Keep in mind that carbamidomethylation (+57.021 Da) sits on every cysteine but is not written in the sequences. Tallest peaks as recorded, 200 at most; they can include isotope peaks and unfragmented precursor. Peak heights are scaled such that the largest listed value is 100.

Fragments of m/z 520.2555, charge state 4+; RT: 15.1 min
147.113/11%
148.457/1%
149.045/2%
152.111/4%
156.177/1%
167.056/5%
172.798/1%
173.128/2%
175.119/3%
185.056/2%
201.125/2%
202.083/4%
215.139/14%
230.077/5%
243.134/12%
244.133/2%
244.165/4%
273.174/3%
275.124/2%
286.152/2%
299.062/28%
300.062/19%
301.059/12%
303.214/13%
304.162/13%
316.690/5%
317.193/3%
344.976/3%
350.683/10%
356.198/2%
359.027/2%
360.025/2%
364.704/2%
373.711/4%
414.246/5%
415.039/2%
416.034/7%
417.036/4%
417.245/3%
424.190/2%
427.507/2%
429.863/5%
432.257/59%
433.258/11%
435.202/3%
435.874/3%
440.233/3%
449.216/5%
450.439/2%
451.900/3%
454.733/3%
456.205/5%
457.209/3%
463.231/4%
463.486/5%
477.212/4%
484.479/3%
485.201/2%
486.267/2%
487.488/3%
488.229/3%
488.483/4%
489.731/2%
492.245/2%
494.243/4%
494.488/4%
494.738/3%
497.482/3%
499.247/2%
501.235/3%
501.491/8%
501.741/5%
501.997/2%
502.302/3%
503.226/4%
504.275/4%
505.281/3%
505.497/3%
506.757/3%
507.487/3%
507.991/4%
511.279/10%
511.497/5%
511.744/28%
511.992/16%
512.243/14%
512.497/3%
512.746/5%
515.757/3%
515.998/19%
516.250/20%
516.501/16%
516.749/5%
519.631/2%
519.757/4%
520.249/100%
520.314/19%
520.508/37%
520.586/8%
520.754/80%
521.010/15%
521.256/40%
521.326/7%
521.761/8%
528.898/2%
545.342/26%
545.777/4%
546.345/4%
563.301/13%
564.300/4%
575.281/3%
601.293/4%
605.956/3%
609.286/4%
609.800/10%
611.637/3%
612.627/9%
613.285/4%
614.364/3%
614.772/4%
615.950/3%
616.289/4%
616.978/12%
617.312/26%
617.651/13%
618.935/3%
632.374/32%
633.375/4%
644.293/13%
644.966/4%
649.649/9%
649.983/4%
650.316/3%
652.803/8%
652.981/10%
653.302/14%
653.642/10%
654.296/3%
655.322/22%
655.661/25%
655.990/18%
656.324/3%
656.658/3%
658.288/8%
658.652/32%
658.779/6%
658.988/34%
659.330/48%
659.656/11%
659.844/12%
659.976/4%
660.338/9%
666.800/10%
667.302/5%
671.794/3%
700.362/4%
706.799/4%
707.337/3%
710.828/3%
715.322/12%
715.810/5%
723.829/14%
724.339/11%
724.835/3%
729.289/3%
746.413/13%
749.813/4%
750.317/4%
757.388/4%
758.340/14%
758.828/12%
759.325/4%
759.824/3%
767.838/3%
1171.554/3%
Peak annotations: y(1) at 147.113 | y(2) at 303.214 | y(2)^2 at 152.111 | y(3) at 432.257 | y(4) at 545.342 | y(4)^2 at 273.174 | y(5) at 632.374 | y(5)^2 at 316.690 | y(6) at 746.413 | y(6)^2 at 373.711 | y(15)^3 at 616.978 | y(16)^3 at 655.322 | b(2) at 230.077 | b(11)^2 at 666.800 | b(12)^2 at 723.829 | y(3)-18 at 414.246 | y(5)-18 at 614.364 | y(6)-18^2 at 364.704 | b(11)-17^2 at 658.288 | b(13)-18^2 at 758.340 | b(13)-17^2 at 758.828 | a(2) at 202.083 | precursor-18^4 at 515.757 | precursor-17^4 at 515.998 | internal-SLER at 486.267 | y(5)^2+i at 317.193 | y(3)+i at 433.258 | precursor-17^4+i at 516.250 | precursor-17^4+2i at 516.501 | precursor-17^4+3i at 516.749 | y(4)+i at 546.345 | y(5)+i at 633.375 | y(16)^3+i at 655.661 | y(16)^3+2i at 655.990 | y(16)^3+3i at 656.324 | b(11)^2+i at 667.302 | b(13)-17^2+i at 759.325 | b(13)-17^2+2i at 759.824
Suggested sequence: NDCCRGKRDGINSLERK, confident
Modifications: only the fixed ones; Molecular formula: C80H140N32O29S2; Monoisotopic mass: 2076.9905 Da; Matched intensity: 28%; Bond coverage: 8 of 16; From protein: Lysine-specific demethylase 5B (KDM5B, Q9UGL1); Protein's organism: Homo sapiens; Observed mass: 2076.993 Da; Order not shown by the fragments: C3-I11

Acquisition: Sample origin: Homo sapiens. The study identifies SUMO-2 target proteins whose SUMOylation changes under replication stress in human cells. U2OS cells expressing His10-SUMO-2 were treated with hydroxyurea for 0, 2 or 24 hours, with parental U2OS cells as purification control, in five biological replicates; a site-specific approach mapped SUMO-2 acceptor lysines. The sample: strain: U2OS; treatment: untreated; time: 0 h; extract: His10-SUMO-2 conjugate purification (denaturing). Digest: trypsin. The experiment used HCD for fragmentation.